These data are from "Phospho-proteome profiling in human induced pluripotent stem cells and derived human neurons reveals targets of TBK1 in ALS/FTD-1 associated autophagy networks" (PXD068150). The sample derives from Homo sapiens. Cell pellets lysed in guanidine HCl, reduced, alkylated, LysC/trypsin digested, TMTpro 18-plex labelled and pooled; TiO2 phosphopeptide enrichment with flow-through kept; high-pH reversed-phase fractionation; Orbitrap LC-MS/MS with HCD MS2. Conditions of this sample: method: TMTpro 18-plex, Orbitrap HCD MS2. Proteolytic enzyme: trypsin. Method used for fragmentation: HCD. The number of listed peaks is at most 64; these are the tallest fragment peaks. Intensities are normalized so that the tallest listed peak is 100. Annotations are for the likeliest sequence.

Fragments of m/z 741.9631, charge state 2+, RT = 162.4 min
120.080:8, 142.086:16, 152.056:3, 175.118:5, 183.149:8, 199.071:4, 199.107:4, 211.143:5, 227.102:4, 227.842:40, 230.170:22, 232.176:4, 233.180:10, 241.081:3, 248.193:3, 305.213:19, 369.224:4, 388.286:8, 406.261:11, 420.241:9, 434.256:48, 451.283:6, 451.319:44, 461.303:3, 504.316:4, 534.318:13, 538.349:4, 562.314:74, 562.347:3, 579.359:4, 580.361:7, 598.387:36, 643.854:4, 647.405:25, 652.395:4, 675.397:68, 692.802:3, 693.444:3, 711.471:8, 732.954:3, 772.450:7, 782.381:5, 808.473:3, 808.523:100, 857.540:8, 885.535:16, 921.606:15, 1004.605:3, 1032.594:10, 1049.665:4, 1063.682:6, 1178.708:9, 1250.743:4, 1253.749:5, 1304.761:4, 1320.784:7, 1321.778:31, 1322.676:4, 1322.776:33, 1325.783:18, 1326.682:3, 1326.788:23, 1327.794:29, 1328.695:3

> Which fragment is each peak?
y1 = 451.32 | y2 = 598.39 | y3 = 711.47 | y4 = 808.52 | y5 = 921.61 | y5++ = 461.30 | y6 = 1049.67 | b1 = 434.26 | b2 = 562.31 | b3 = 675.40 | b4 = 772.45 | b5 = 885.54 | b6 = 1032.59 | a1 = 406.26 | a2 = 534.32 | a3 = 647.41 | a5 = 857.54 | a6 = 1004.61 | prec-H2O++ = 732.95 | int(LP-CO) = 183.15 | int(LP) = 211.14 | F immonium = 120.08 | tag ion = 305.21

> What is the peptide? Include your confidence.
[TMTpro]-EQLPIFK[TMTpro]
Chance of being right: 99%